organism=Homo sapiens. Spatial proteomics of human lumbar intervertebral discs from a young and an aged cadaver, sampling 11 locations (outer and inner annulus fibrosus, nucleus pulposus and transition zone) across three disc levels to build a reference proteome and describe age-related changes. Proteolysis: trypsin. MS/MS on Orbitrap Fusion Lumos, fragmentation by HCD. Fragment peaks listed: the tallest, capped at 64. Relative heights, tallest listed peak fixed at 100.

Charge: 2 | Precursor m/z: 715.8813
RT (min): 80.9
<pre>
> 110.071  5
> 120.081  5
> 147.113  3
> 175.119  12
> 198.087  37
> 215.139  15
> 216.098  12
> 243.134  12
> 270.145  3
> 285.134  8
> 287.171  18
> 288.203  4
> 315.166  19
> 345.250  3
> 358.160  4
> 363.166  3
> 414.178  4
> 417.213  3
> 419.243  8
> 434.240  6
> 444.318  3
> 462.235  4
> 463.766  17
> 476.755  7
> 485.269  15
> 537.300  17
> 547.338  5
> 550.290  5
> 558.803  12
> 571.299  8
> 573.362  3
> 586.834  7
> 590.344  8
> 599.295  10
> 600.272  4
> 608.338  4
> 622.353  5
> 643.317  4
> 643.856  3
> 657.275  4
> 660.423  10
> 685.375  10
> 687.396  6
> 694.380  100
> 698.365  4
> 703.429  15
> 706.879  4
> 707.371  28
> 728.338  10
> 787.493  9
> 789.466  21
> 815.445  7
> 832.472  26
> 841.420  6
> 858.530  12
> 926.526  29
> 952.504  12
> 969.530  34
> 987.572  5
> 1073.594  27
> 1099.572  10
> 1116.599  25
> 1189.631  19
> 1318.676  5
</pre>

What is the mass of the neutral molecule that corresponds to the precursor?
Neutral mass = 2 × (m/z − 1.00728) = 1429.748 Da.

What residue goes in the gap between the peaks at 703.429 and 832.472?
It works out to 129.043, which fits glutamate (E) (residue mass 129.043).

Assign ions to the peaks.
175.119 -> y1 +R | 288.203 -> y2 +L | 419.243 -> y3 +M | 590.344 -> y4 +K[+43.0058] | 703.429 -> y5 +I | 832.472 -> y6 +E | 969.530 -> y7 +H | 485.269 -> y7++ | 1116.599 -> y8 +F | 558.803 -> y8++ | 608.338 -> y9++ +V | 643.856 -> y10++ +A | 216.098 -> b3 +GSA | 315.166 -> b4 +V | 462.235 -> b5 +F | 599.295 -> b6 +H | 728.338 -> b7 +E | 841.420 -> b8 +I | 815.445 -> y6-NH3 | 952.504 -> y7-NH3 | 476.755 -> y7-NH3++ | 1099.572 -> y8-NH3 | 550.290 -> y8-NH3++ | 198.087 -> b3-H2O | 287.171 -> a4 | 434.240 -> a5 | 571.299 -> a6 | 706.879 -> precursor-H2O++ | 707.371 -> precursor-NH3++ | 215.139 -> EI-CO internal | 243.134 -> EI internal | 285.134 -> FH internal | 414.178 -> FHE internal | 110.071 -> imm. H | 120.081 -> imm. F

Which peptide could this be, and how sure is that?
GSAVFHEIK[+43.0058]MLR
Posterior probability: 90%
Runners-up: none